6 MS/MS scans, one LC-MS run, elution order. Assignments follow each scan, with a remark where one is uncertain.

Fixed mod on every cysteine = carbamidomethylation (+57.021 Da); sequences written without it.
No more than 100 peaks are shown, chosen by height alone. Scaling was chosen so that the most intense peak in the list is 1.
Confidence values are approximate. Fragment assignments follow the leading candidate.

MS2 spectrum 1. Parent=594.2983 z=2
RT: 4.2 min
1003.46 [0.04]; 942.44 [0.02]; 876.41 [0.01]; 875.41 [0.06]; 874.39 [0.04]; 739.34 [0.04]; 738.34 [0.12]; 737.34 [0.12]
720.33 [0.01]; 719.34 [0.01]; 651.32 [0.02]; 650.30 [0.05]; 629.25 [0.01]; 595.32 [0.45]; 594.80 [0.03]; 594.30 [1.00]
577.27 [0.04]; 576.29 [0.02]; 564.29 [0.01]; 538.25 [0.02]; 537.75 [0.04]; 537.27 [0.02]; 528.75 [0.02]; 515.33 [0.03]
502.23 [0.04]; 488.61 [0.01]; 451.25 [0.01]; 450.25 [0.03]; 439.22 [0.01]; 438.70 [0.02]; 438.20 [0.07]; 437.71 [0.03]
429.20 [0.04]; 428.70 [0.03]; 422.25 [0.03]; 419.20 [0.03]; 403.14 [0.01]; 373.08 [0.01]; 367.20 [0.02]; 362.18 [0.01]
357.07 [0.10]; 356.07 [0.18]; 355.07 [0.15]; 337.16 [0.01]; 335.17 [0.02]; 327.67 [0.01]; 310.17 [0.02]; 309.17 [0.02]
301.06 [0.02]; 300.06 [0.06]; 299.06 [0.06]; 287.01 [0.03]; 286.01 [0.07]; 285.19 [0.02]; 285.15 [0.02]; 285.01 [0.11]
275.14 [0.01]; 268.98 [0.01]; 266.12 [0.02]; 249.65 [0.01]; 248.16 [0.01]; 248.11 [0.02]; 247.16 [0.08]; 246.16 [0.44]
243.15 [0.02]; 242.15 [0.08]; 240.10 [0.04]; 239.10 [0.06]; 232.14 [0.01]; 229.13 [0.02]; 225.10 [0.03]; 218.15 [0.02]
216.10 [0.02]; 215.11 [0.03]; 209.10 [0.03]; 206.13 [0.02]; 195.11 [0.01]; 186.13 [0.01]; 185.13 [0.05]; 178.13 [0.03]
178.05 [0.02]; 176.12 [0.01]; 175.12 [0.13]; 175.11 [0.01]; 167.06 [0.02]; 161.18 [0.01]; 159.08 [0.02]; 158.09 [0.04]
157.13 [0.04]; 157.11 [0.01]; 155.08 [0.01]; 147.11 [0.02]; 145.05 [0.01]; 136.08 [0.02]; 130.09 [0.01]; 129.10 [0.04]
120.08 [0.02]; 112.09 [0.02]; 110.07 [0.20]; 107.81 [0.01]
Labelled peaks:
175.12  y1 +R
246.16  y2 +A
650.30  y6
737.34  y7 +S
874.39  y8 +H
437.71  y8++
185.13  b2 +LA
242.15  b3 +G
450.25  b5 +AH
157.11  y1-H2O
158.09  y1-NH3
229.13  y2-NH3
719.34  y7-H2O
428.70  y8-H2O++
157.13  a2
422.25  a5
209.10  int. AH
225.10  int. HS
266.12  int. GAH
110.07  H immonium
112.09  R-NH3 immonium
176.12  y1 iso1
186.13  b2 iso1
243.15  b3 iso1
247.16  y2 iso1
248.16  y2 iso2
429.20  y8-H2O++ iso1
451.25  b5 iso1
738.34  y7 iso1
739.34  y7 iso2
First choice: LAGAHSTTSDAR picked at isotope +1 [high]
Elemental formula: C47H79N17O19
Explained intensity: 34%
Backbone bonds with an ion: 7 of 11
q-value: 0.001
Source protein: Cilia- and flagella-associated protein 46 (CFAP46, A8ICS9)
Taxon: Chlamydomonas reinhardtii

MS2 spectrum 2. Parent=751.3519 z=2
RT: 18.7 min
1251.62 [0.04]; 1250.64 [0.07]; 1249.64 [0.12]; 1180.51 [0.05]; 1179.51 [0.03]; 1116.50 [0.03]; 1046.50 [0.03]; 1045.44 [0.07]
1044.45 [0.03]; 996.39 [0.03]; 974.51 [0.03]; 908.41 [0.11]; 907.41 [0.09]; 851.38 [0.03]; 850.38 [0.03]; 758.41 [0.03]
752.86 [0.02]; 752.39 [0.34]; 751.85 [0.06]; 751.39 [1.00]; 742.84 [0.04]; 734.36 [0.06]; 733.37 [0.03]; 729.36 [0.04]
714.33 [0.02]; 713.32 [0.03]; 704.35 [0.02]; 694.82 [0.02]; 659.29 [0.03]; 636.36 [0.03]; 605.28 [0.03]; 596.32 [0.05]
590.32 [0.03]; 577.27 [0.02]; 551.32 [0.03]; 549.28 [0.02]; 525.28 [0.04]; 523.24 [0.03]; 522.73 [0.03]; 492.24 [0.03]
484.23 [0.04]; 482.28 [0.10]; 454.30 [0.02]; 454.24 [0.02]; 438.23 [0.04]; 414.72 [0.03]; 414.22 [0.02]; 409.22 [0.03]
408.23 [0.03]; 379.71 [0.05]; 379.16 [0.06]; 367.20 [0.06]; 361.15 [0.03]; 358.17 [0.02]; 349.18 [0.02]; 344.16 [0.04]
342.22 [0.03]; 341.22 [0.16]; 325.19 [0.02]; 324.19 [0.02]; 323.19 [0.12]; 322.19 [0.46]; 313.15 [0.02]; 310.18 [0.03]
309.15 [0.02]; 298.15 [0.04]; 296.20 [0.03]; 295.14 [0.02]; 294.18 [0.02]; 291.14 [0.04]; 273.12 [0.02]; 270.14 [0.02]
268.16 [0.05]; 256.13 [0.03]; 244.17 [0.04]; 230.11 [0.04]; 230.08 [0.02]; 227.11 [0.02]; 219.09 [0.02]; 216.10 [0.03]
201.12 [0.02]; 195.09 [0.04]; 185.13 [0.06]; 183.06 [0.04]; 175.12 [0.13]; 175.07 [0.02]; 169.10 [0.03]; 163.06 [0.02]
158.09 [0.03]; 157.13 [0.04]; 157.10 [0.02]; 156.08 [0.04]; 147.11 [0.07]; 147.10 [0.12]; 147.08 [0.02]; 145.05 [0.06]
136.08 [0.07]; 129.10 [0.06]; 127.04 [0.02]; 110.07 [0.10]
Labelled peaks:
175.12  y1 +R
322.19  y2 +F
713.32  y5 +FED
850.38  y6 +H
907.41  y7 +G
1044.45  y8 +H
522.73  y8++
185.13  b2 +LA
1179.51  b11
158.09  y1-NH3
577.27  b6-NH3
157.13  a2
244.17  a3
273.12  int. ASN
344.16  int. ASNA
110.07  H immonium
323.19  y2 iso1
324.19  y2 iso2
523.24  y8++ iso1
714.33  y5 iso1
851.38  y6 iso1
908.41  y7 iso1
1180.51  b11 iso1
First choice: LASNAHGHFEDFR picked at isotope +1 [medium]; else LASN[+0.9840]AHGHFEDFR [very low]
Source protein: Dynein axonemal heavy chain 7 (CHLRE_05g244250v5, A0A2K3DSC5)
Taxon: Chlamydomonas reinhardtii

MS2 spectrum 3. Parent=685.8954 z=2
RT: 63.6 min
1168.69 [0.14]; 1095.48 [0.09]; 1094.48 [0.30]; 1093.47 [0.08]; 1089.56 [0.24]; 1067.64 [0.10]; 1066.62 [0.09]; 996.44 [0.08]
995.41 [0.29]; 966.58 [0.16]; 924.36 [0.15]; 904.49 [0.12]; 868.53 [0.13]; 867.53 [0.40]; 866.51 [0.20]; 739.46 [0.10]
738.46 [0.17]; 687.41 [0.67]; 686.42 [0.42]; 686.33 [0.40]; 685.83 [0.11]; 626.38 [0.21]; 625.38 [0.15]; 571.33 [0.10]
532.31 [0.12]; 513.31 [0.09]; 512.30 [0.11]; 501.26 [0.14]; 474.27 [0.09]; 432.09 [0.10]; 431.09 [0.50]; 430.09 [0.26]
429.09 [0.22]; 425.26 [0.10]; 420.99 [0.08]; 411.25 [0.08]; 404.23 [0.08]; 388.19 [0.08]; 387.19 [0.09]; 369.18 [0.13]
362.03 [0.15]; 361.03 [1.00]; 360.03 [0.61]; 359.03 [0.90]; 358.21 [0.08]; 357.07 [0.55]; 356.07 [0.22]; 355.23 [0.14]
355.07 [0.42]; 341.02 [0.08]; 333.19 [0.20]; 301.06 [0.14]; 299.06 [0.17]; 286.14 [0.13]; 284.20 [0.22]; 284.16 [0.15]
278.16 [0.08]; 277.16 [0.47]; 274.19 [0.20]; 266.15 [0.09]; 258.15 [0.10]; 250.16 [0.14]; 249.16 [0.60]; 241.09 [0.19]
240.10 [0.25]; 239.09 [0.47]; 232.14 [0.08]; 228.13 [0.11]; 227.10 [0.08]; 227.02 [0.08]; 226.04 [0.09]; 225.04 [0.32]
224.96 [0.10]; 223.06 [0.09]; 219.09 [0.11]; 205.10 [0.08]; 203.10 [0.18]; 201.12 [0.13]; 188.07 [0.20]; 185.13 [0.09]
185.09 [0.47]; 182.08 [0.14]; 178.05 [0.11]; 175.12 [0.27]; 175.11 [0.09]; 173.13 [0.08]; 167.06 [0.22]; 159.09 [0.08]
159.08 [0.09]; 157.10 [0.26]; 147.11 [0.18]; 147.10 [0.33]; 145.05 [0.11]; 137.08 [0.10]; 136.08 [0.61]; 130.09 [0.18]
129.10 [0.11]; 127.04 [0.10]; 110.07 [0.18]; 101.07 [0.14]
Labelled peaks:
175.12  y1 +R
274.19  y2 +V
411.25  y3 +H
512.30  y4 +T
625.38  y5 +L
738.46  y6 +I
866.51  y7 +Q
1066.62  y9 +TV
203.10  b2 +TT
425.26  y7-NH3++
185.09  b2-H2O
286.14  b3-H2O
387.19  b4-H2O
175.11  a2
101.07  Q immonium
110.07  H immonium
739.46  y6 iso1
First choice: TTTTVQILTHVR picked at isotope +1 [fairly high]
Elemental formula: C59H104N18O19
Explained intensity: 13%
Backbone bonds with an ion: 9 of 11
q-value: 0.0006
Source protein: CCDC113/CCDC96 coiled-coil domain-containing protein (CHLRE_03g160050v5, A0A2K3DWC0)
Taxon: Chlamydomonas reinhardtii

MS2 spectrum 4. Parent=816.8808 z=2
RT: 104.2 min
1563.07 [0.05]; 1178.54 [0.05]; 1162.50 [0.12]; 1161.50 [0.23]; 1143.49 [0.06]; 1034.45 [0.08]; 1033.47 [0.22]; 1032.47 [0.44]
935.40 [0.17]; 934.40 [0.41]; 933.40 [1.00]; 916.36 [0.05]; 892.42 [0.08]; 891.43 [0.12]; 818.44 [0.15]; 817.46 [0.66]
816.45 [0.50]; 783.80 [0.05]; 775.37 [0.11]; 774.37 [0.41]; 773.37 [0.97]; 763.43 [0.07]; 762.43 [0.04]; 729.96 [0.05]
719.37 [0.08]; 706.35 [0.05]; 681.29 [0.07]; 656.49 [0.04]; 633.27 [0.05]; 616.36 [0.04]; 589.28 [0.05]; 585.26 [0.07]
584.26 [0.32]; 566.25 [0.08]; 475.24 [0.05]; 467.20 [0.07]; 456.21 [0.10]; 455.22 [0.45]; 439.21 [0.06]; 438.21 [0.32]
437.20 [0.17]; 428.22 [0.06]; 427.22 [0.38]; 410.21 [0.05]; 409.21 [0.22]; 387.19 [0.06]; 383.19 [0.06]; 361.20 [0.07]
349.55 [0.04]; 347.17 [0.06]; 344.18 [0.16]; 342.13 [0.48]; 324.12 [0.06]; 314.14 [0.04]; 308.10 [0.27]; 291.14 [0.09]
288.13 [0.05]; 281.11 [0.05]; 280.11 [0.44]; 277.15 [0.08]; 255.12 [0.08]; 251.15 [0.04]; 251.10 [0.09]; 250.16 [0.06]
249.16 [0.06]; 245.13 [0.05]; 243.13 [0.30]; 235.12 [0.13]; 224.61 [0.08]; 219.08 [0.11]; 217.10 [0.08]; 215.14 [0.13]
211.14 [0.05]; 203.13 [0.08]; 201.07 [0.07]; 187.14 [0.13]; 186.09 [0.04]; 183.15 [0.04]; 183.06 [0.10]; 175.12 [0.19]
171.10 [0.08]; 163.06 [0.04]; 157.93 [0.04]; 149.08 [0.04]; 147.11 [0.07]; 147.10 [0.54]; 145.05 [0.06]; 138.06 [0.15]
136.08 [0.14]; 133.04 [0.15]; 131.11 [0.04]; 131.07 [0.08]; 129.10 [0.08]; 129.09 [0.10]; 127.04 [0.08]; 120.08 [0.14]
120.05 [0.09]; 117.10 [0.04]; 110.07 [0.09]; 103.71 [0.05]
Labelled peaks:
175.12  y1 +R
361.20  y2 +W
475.24  y3 +N
589.28  y4 +N
773.37  y6 +PS
387.19  y6++
933.40  y7 +C
467.20  y7++
1032.47  y8 +V
1161.50  y9 +E
916.36  y7-NH3
1143.49  y9-H2O
342.13  b3-NH3
455.22  b4-NH3
584.26  b5-NH3
344.18  int. ETL
133.04  C(cam) immonium
585.26  b5-NH3 iso1
774.37  y6 iso1
775.37  y6 iso2
934.40  y7 iso1
935.40  y7 iso2
1033.47  y8 iso1
1162.50  y9 iso1
First choice: QETLEVCPSNNWR [high]
Elemental formula: C68H105N21O24S
Precursor error: +6.6 ppm
Explained intensity: 42%
Backbone bonds with an ion: 8 of 12
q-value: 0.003
Source protein: Uncharacterized protein (CHLRE_06g298500v5, A0A2K3DQR9)
Taxon: Chlamydomonas reinhardtii

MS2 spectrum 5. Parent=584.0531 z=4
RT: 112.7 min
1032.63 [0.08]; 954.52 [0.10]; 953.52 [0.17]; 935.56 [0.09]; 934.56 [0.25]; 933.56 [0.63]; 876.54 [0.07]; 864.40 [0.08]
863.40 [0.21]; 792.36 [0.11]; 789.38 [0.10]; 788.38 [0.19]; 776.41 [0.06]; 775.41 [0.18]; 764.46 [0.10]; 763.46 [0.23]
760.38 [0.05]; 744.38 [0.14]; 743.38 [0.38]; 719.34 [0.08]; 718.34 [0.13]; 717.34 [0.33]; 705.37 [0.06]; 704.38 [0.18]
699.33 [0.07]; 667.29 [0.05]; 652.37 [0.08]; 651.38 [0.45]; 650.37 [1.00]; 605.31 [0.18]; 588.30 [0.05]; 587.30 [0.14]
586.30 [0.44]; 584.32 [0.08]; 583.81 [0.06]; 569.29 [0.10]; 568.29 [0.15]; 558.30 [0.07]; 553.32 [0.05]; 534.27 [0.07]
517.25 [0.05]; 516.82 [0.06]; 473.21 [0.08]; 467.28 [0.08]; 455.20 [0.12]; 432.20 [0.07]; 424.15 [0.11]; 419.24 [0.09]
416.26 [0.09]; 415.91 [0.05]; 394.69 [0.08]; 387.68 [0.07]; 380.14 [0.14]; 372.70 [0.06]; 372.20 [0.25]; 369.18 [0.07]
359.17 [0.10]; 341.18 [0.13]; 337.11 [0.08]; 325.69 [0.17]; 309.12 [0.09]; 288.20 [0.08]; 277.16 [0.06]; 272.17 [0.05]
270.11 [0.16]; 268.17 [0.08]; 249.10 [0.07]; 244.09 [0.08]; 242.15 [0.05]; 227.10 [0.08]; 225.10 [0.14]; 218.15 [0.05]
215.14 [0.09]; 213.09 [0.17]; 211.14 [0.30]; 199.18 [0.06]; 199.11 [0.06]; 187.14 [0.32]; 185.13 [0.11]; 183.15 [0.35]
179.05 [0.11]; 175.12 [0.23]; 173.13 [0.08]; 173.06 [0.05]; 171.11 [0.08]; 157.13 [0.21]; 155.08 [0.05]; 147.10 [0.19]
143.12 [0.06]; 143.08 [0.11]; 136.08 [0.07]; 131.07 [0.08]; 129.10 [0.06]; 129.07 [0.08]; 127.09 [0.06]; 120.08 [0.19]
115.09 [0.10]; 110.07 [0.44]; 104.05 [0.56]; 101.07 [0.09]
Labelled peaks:
175.12  y1 +R
288.20  y2 +L
416.26  y3 +Q
553.32  y4 +H
277.16  y4++
650.37  y5 +P
325.69  y5++
763.46  y6 +L
876.54  y7 +L
933.56  y8 +G
467.28  y8++
1032.63  y9 +V
516.82  y9++
225.10  b2 +HS
473.21  b4 +FT
586.30  b5 +L
717.34  b6 +M
359.17  b6++
788.38  b7 +A
394.69  b7++
455.20  b4-H2O
568.29  b5-H2O
699.33  b6-H2O
558.30  a5
760.38  a7
115.09  int. AA-CO
127.09  int. GP-CO
129.07  int. AG
143.08  int. AA
143.12  int. GL-CO
155.08  int. GP
171.11  int. GL
173.06  int. GD
183.15  int. LP-CO
187.14  int. TL-CO
211.14  int. LP
213.09  int. PD
215.14  int. TL
242.15  int. QL
244.09  int. AGD
270.11  int. DGP
369.18  int. GPDV
101.07  Q immonium
104.05  M immonium
110.07  H immonium
120.08  F immonium
569.29  b5-H2O iso1
587.30  b5 iso1
588.30  b5 iso2
651.38  y5 iso1
718.34  b6 iso1
764.46  y6 iso1
789.38  b7 iso1
934.56  y8 iso1
935.56  y8 iso2
First choice: HSFTLMAAGDGPDVGLLPHQLR picked at isotope +1 [high]
Elemental formula: C103H162N30O30S
Explained intensity: 66%
Backbone bonds with an ion: 14 of 21
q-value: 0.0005
Source protein: Uncharacterized protein (CHLRE_13g567363v5, A0A2K3CZD8)
Taxon: Chlamydomonas reinhardtii

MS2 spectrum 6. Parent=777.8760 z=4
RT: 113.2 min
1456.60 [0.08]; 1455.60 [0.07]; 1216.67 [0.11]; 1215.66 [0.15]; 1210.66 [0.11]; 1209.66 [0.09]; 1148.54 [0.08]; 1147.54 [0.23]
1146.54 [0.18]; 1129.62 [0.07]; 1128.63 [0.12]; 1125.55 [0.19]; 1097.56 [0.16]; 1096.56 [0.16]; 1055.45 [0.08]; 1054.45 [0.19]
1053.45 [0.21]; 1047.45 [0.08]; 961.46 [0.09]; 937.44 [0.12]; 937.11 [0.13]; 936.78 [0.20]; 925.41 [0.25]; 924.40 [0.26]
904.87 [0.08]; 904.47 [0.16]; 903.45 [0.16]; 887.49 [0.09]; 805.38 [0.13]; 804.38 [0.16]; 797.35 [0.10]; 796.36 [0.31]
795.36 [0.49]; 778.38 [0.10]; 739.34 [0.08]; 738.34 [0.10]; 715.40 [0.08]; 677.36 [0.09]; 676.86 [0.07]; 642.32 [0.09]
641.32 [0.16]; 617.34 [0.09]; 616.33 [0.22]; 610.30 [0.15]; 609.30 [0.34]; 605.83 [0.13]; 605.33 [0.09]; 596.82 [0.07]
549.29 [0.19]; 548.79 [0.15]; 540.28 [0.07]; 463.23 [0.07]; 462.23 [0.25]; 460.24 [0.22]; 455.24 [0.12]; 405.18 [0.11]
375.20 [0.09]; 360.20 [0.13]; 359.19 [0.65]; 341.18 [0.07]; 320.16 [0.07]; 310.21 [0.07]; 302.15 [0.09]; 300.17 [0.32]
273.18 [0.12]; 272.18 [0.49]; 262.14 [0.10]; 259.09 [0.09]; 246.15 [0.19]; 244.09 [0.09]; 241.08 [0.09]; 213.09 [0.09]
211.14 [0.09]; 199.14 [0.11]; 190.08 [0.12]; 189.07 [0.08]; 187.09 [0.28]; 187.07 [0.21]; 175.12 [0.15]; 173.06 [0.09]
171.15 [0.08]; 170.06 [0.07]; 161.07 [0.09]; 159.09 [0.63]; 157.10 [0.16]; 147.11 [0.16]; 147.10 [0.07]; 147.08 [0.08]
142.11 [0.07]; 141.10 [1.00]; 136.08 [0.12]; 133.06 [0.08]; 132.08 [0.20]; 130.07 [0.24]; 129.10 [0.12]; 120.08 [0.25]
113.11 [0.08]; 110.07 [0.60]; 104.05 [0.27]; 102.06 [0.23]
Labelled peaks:
147.11  y1 +K
262.14  y2 +D
359.19  y3 +P
460.24  y4 +T
616.33  y6 +GV
715.40  y7 +V
887.49  y9 +TA
1128.63  y12 +GAI
1215.66  y13 +S
676.86  y14++ +H
300.17  b2 +LW
129.10  y1-H2O
341.18  y3-H2O
272.18  a2
102.06  E immonium
110.07  H immonium
120.08  F immonium
136.08  Y immonium
159.09  W immonium
273.18  a2 iso1
360.20  y3 iso1
617.34  y6 iso1
677.36  y14++ iso1
1216.67  y13 iso1
First choice: LWGYDEGHCYFVGVAHSGAITAVGVTPDK picked at isotope +2 [fairly high]
Elemental formula: C141H204N36O42S
Explained intensity: 32%
Backbone bonds with an ion: 11 of 28
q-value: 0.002

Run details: Sample source (organism): Chlamydomonas reinhardtii. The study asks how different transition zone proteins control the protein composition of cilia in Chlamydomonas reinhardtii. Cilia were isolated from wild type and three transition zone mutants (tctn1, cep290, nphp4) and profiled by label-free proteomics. Recorded for this sample: strain: 21gr (CC-1690, mt+); genotype: wild type; material: cilia. The proteins were cleaved with trypsin. Acquisition details: instrument Q Exactive HF, fragmentation HCD.